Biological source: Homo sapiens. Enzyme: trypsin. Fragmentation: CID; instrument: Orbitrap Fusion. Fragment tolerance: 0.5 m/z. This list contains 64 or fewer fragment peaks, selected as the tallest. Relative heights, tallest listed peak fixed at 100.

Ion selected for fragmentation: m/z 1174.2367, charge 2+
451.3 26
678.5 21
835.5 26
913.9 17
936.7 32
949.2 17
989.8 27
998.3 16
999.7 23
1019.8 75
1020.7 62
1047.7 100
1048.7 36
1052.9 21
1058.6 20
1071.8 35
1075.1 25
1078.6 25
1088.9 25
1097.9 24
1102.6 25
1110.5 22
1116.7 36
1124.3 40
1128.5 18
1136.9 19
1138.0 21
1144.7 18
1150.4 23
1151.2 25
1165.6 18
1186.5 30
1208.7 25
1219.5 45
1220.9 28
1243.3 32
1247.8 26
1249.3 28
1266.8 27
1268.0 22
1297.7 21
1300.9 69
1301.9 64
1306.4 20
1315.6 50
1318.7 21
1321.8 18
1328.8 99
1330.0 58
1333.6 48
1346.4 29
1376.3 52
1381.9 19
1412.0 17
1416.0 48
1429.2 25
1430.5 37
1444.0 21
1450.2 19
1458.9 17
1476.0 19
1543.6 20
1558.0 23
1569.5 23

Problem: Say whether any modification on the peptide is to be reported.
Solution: Yes. Mods: a TMTpro tag on the N-terminus and a TMTpro tag on K16.

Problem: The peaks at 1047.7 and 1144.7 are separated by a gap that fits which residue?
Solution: The two peaks differ by 97.0; this matches proline (P), residue mass 97.1.

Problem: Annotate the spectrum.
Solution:
ion	m/z
y1 +K[TMTpro]	451.3
y5	835.5
y7 +PS	1019.8
y10 +PLA	1300.9
y11 +Q	1429.2
b3 +[TMTpro]-LFL	678.5
b6 +LQQ	1047.7
b7 +P	1144.7
b9 +LA	1328.8
y11-17	1412.0
parent-18^2	1165.6
b6 M+1	1048.7
y10 M+1	1301.9
b9 M+1	1330.0

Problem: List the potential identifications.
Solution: {"[TMTpro]-LFLLQQPLAPSGLTLK[TMTpro]": "99%"}